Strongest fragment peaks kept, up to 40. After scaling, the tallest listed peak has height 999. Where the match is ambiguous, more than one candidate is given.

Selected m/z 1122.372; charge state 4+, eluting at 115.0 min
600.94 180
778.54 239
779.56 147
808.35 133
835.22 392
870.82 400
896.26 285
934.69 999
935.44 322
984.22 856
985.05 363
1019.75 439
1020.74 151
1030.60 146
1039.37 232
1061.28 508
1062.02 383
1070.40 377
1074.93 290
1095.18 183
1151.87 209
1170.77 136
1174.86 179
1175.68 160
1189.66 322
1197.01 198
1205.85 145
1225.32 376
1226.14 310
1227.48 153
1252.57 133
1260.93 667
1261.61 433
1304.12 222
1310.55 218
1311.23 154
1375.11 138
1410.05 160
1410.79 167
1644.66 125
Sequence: (tmt)-QSK(tmt)PVTTPEEIAQVATISANGDK(tmt)DIGNIIS(fo)DAMK(tmt) (0.80)
Measured neutral mass: 4485.459 Da
Fragment ions:
600.94	b7^2+
778.54	b10^2+
808.35	y5
835.22	b11^2+
870.82	b12^2+
896.26	y12^2+
934.69	b13^2+
984.22	b14^2+
1019.75	b15^2+
1039.37	y15^2+
1070.40	b16^2+
1074.93	y16^2+
1151.87	b27^3+
1174.86	y18^2+
1189.66	b28^3+
1197.01	y30^3+ or b19-H2O^2+
1205.85	b19^2+ or y9
1225.32	y19^2+
1260.93	y20^2+
1310.55	y21^2+
1410.05	y23^2+

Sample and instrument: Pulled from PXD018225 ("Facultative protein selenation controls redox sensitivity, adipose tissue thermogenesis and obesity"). Sample organism: Mus musculus. Peptides were generated by digestion with trypsin. Acquired on LTQ Orbitrap Velos with CID. Fragment tolerance: 0.5 m/z.